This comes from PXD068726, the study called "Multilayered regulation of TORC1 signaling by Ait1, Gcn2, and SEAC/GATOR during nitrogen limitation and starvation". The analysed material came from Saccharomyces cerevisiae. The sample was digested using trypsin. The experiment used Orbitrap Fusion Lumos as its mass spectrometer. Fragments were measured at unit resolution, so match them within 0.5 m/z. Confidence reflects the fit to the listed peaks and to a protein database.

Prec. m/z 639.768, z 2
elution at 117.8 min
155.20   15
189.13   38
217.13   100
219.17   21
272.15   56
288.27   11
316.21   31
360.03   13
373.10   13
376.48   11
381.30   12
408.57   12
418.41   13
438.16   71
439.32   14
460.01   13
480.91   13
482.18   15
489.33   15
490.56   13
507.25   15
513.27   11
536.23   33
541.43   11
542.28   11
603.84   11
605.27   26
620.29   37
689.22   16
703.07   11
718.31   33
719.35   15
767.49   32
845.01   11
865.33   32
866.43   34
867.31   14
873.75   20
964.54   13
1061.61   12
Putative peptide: SEVFLS[Phospho]PS[Phospho]PR (secure, 99%)
Modified residues: phosphorylation on S6 and phosphorylation on S8
Elemental formula: C50H81N13O22P2
Monoisotopic mass: 1277.5094 Da
Share of listed intensity explained: 53%
Cleavages seen: 4 of 9
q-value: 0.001
Source protein: G1-specific transcriptional repressor WHI5 (WHI5, Q12416)
Species: Saccharomyces cerevisiae
Peaks accounted for: y2 at 272.15, y4 at 536.23, y7++ at 482.18, b2 at 217.13, b3 at 316.21, y4-H3PO4 at 438.16, y5-H3PO4 at 605.27, y6-H3PO4 at 718.31, y7-H3PO4 at 865.33, y8-H3PO4 at 964.54, a2 at 189.13, a3 at 288.27, y6-H3PO4 13C at 719.35